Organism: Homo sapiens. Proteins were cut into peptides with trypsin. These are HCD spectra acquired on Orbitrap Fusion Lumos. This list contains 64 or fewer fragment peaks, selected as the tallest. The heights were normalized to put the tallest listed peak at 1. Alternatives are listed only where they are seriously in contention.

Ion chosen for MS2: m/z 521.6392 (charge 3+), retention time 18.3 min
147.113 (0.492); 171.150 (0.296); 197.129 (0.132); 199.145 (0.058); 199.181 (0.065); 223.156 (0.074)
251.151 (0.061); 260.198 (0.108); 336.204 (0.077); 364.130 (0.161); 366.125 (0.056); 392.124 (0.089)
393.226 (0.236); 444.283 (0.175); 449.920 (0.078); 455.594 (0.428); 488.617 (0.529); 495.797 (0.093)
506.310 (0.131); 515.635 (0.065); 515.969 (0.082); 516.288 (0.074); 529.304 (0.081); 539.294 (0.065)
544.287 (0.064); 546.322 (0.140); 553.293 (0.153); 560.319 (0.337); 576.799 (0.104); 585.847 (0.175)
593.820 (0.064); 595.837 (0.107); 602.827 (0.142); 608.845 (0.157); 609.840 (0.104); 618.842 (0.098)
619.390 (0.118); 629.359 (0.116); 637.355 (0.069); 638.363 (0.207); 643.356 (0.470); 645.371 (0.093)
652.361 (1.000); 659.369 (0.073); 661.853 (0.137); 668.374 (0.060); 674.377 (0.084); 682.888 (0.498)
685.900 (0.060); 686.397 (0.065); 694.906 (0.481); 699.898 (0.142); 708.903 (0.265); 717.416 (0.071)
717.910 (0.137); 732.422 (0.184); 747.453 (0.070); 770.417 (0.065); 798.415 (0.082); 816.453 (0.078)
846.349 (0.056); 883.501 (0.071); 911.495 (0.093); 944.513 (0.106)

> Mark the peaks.
y1 +K at 147.113; y2 +L at 260.198; y4 +PS at 444.283; y7 +SRE at 816.453; y8 +Q at 944.513; y9^2 +I at 529.304; y10^2 +I at 585.847; y11^2 +H(cam) at 682.888; y11^3 at 455.594; y12^2 +V at 732.422; y12^3 at 488.617; b2 +VV at 199.145; b3 +H(cam) at 393.226; b4 +I at 506.310; b5 +I at 619.390; b6 +Q at 747.453; b8^2 +SR at 495.797; b9^2 +E at 560.319; b10^2 +P at 608.845; b11^2 +S at 652.361; b12^2 +L at 708.903; y11-NH3^2 at 674.377; b11-H2O^2 at 643.356; b12-H2O^2 at 699.898; a2 at 171.150; prec-H2O^3 at 515.635; prec-NH3^3 at 515.969

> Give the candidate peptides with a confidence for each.
VVH(cam)IIQSREPSLK
Match probability: 90%